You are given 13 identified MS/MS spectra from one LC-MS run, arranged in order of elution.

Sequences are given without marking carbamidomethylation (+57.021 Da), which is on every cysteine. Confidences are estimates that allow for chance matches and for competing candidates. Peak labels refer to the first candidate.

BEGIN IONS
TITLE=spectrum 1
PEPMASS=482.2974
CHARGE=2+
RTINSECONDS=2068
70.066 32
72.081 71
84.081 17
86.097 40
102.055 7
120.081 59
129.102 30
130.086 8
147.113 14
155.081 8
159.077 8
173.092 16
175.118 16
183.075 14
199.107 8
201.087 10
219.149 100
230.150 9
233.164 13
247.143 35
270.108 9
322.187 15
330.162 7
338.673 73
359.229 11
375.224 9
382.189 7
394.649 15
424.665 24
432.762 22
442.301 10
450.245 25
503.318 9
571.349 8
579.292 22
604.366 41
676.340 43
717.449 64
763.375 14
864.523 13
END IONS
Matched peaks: {"y1": 147.113, "y3": 375.224, "y4": 503.318, "y5": 604.366, "y6": 717.449, "y6^2+": 359.229, "y7": 864.523, "y7^2+": 432.762, "b2": 247.143, "y1-H2O": 129.102, "y1-NH3": 130.086, "a2": 219.149, "internal-TK": 230.150, "internal-ITKV": 442.301, "immonium V": 72.081, "immonium K-NH3": 84.081, "immonium L/I": 86.097, "immonium E": 102.055, "immonium F": 120.081}
Proposed peptide: VFITKVEK (prob. 99%)
Probably mixed in: EASPEQFR [z=2] - y1 175.118, b2 201.087, y2 322.187, y3 450.245, y4 579.292, y5 676.340, y6 763.375

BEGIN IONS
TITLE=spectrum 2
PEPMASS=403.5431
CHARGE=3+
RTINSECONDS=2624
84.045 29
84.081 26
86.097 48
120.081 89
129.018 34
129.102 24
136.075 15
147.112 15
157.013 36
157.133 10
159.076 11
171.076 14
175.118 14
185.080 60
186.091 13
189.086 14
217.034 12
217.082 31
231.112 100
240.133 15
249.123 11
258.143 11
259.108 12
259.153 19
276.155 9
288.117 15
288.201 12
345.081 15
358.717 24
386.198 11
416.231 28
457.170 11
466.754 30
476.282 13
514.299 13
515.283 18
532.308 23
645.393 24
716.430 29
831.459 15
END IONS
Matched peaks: {"y1": 147.112, "y2": 276.155, "y4": 532.308, "y5": 645.393, "y6": 716.430, "y6^2+": 358.717, "y7": 831.459, "y7^2+": 416.231, "y8^2+": 466.754, "y1-H2O": 129.102, "y2-H2O": 258.143, "y4-H2O": 514.299, "y4-NH3": 515.283, "b2-H2O": 259.108, "a2": 249.123, "internal-TD-CO": 189.086, "internal-TD": 217.082, "internal-TDA": 288.117, "immonium E-H2O": 84.045, "immonium K-NH3": 84.081, "immonium L/I": 86.097, "immonium F": 120.081}
Proposed peptide: EFTDALQKEK (prob. 99%)

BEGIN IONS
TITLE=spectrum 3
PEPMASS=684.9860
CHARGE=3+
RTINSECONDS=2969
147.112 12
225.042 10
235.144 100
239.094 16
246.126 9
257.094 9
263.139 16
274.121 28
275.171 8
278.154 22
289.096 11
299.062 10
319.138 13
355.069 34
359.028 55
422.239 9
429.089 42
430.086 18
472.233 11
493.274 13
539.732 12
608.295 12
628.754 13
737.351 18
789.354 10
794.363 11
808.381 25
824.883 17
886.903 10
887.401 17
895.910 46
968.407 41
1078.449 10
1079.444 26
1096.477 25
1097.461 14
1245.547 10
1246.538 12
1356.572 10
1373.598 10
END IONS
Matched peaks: {"y1": 147.112, "y2": 278.154, "y10": 1245.547, "y11": 1373.598, "y15^2+": 895.910, "b2": 263.139, "y11-NH3": 1356.572, "y15-H2O^2+": 886.903, "y15-NH3^2+": 887.401, "a2": 235.144, "internal-GFN": 319.138}
Proposed peptide: YVGFNVQDETQNHKDMK (prob. 90%)
Probably mixed in: LCQCAEDAFQK [z=2] - b2 274.121, y2 275.171, y3 422.239, y4 493.274, y7 808.381, y8 968.407, y9 1096.477

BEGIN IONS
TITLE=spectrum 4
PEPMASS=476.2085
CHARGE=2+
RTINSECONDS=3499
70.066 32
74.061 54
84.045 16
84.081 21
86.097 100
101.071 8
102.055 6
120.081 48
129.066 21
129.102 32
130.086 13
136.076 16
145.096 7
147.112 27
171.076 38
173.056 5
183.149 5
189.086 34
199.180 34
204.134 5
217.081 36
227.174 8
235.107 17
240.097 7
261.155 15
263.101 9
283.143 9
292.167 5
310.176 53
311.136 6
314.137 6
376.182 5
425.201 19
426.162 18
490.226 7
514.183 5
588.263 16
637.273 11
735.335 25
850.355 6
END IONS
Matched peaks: {"y1": 147.112, "y2": 310.176, "y3": 425.201, "y4": 588.263, "y5": 735.335, "y6": 850.355, "b2": 217.081, "y1-H2O": 129.102, "y1-NH3": 130.086, "y2-H2O": 292.167, "a1": 74.061, "a2": 189.086, "internal-DF-CO": 235.107, "internal-DF": 263.101, "internal-FY-CO": 283.143, "internal-FY": 311.136, "internal-DFY": 426.162, "immonium K-NH3": 84.081, "immonium F": 120.081, "immonium Y": 136.076}
Proposed peptide: TDFYDYK (prob. 99%)

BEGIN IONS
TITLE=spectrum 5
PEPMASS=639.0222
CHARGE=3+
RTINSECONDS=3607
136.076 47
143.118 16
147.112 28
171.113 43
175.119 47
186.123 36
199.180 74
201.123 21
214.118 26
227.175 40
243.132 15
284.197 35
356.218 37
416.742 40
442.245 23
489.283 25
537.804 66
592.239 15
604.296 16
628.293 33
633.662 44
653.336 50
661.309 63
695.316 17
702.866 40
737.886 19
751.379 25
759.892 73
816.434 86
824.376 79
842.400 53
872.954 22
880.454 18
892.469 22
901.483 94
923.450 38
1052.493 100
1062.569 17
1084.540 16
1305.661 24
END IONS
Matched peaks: {"y1": 147.112, "y12": 1305.661, "y12^2+": 653.336, "y13^2+": 702.866, "y14^2+": 759.892, "y15^2+": 816.434, "y17^2+": 901.483, "b2": 171.113, "b3": 284.197, "y14-NH3^2+": 751.379, "a2": 143.118}
Proposed peptide: IGLLNVGTEDKKGNDLTK (prob. 90%)
Probably mixed in: IIEVYGPESSGK [z=2] - b2 227.175, b3 356.218, y6 604.296, y8 824.376, y9 923.450, y10 1052.493

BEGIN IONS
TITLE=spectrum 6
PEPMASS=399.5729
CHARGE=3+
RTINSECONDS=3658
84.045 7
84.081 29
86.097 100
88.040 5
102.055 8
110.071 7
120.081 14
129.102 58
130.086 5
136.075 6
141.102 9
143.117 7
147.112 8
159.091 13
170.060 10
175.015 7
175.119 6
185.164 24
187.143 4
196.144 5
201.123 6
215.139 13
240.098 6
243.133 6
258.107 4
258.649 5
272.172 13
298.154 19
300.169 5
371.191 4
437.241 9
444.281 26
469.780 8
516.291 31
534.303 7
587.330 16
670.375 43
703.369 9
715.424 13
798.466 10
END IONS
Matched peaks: {"y1": 147.112, "y4": 444.281, "y6": 670.375, "y7": 798.466, "y1-H2O": 129.102, "y1-NH3": 130.086, "a2": 185.164, "immonium E-H2O": 84.045, "immonium K-NH3": 84.081, "immonium L/I": 86.097, "immonium E": 102.055, "immonium W": 159.091}
Proposed peptide: VLWKPEPSLK (prob. 90%)
Probably mixed in: LEQIKAPFPR [z=3] - y1 175.119, b2 243.133, y2 272.172, b3 371.191, y4 516.291, y5 587.330, y6 715.424

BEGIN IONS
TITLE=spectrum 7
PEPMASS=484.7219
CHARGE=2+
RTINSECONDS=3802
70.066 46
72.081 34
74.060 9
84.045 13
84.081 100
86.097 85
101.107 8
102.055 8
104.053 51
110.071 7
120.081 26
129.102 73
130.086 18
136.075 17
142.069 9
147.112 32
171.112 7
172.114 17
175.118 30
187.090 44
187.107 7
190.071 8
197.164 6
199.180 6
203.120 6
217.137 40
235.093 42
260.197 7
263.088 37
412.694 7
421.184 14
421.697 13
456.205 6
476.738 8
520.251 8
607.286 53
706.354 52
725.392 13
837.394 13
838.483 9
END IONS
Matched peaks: {"y1": 175.118, "y3": 421.184, "y4": 520.251, "y5": 607.286, "y6": 706.354, "y7": 837.394, "b2": 263.088, "a2": 235.093, "immonium V": 72.081, "immonium M": 104.053}
Proposed peptide: MMVSVMDR (prob. 99%)

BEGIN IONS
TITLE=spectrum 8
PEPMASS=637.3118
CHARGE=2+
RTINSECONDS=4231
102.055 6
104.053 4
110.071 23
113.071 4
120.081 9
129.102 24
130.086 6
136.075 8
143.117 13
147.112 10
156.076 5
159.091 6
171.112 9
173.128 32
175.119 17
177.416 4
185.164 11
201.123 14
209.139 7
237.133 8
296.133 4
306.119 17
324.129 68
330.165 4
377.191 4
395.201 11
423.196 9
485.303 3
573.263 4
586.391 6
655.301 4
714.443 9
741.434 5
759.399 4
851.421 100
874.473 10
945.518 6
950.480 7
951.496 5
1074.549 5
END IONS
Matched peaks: {"y1": 175.119, "y4": 655.301, "y6": 851.421, "y7": 950.480, "b3": 324.129, "b4": 423.196, "b3-H2O": 306.119, "a3": 296.133, "a4": 395.201, "internal-HV-CO": 209.139, "internal-HV": 237.133, "immonium M": 104.053, "immonium H": 110.071, "immonium Y": 136.075, "immonium W": 159.091}
Proposed peptide: ADHVPVWYMR (prob. 90%)
Probably mixed in: SIEACGAAGLVVK [z=2] - y1 147.112, b2 201.123, b3 330.165, y6 586.391, y8 714.443, y9 874.473, y10 945.518

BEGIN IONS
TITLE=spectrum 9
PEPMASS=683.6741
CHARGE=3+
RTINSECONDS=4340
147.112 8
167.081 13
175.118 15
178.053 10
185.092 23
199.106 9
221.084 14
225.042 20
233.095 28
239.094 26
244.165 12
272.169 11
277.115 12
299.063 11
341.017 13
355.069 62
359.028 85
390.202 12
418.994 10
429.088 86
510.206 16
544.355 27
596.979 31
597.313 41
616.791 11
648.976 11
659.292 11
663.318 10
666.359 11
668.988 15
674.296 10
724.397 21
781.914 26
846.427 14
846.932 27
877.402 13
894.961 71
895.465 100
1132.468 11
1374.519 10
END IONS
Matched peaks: {"y1": 175.118, "y5": 544.355, "y13^2+": 724.397, "y14^2+": 781.914, "y15^2+": 846.427, "y16^2+": 894.961, "y16^3+": 596.979, "a2": 233.095, "y16^3+ isotope": 597.313, "y15^2+ isotope": 846.932, "y16^2+ isotope": 895.465}
Proposed peptide: EMPEDGYRGEDIIAIGKR (prob. 90%)

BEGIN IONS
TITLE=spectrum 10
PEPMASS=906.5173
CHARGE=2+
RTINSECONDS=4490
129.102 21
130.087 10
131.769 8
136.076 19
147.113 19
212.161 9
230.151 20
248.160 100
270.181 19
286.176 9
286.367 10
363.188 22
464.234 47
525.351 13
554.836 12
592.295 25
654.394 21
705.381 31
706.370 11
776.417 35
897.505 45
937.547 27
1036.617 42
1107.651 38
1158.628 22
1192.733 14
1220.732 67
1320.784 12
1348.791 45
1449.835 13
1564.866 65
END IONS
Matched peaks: {"y1": 147.113, "y2": 248.160, "y3": 363.188, "y4": 464.234, "y5": 592.295, "y6": 705.381, "y7": 776.417, "y11": 1158.628, "b3": 270.181, "b5": 525.351, "b6": 654.394, "b9": 937.547, "b10": 1036.617, "b11": 1107.651, "b12": 1220.732, "b13": 1348.791, "b14": 1449.835, "b15": 1564.866, "y1-H2O": 129.102, "y1-NH3": 130.087, "y2-H2O": 230.151, "a12": 1192.733, "precursor-H2O^2+": 897.505, "internal-SVV": 286.176}
Proposed peptide: GIVVREPSVVALQTDTK (prob. 99%)

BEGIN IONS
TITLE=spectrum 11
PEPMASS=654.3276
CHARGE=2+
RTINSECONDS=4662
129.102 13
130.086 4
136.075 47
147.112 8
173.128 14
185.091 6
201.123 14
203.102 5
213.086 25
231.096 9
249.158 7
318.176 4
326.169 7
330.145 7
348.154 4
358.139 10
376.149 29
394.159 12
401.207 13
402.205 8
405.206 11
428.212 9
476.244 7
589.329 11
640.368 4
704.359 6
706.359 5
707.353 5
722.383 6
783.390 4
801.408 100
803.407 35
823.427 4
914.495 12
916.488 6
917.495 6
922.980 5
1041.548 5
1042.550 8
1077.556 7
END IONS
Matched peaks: {"y1": 147.112, "y3": 318.176, "y4": 405.206, "y5": 476.244, "y6": 589.329, "y7": 704.359, "y8": 801.408, "y8^2+": 401.207, "y9": 914.495, "y10": 1077.556, "b2": 231.096, "b3": 394.159, "y1-H2O": 129.102, "y1-NH3": 130.086, "y8-H2O": 783.390, "b2-H2O": 213.086, "b3-H2O": 376.149, "a2": 203.102, "internal-LPD": 326.169, "immonium Y": 136.075}
Proposed peptide: ETYLPDLASGNK (prob. 99%)

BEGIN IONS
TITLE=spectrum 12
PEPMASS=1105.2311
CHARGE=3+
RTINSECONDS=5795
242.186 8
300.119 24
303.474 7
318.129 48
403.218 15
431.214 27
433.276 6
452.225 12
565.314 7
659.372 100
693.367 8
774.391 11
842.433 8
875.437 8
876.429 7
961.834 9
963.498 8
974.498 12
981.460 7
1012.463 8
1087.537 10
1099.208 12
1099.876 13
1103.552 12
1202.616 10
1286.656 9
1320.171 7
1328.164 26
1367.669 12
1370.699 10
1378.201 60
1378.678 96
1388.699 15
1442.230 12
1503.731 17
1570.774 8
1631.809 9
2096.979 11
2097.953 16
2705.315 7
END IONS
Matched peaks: {"y4": 433.276, "y6": 659.372, "y7": 774.391, "y8": 875.437, "y9": 974.498, "y10": 1103.552, "y11": 1202.616, "y12": 1388.699, "y13": 1503.731, "y14": 1631.809, "y26^2+": 1378.201, "y27^2+": 1442.230, "b3": 318.129, "b4": 431.214, "b11": 1087.537, "b19^2+": 963.498, "b25^2+": 1328.164, "y12-H2O": 1370.699, "b3-H2O": 300.119, "b14-NH3": 1367.669, "a4": 403.218, "precursor-H2O^3+": 1099.208, "internal-IK": 242.186}
Proposed peptide: TSEIKPSGTGESPLANIKDWVEVTDPETGKK (prob. 90%)

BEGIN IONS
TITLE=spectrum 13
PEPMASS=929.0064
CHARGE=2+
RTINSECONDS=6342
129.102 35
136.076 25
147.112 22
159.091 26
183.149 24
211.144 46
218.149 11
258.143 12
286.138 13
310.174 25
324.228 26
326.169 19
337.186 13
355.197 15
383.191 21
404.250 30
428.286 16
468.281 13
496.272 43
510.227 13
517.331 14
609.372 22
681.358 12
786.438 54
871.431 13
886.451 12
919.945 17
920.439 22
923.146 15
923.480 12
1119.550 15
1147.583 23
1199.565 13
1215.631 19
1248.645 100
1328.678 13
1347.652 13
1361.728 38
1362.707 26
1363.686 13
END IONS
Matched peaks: {"y1": 147.112, "y3": 404.250, "y4": 517.331, "y9": 1147.583, "y10": 1248.645, "y11": 1361.728, "y11^2+": 681.358, "y13^2+": 786.438, "b3": 286.138, "b4": 383.191, "b5": 496.272, "y1-H2O": 129.102, "a3": 258.143, "a4": 355.197, "a5": 468.281, "internal-PL-CO": 183.149, "internal-PL": 211.144, "internal-PLI": 324.228, "internal-DPL": 326.169}
Proposed peptide: IGDPLITCDLELIKEK (prob. 99%)

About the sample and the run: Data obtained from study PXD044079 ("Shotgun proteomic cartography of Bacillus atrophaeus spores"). Organism of origin: Bacillus atrophaeus ATCC 9372. The sample: strain: ATCC 9372; material: spores; extract: SDS-PAGE single band, trypsin digest. Digestion was done with trypsin. The instrument was Q Exactive HF.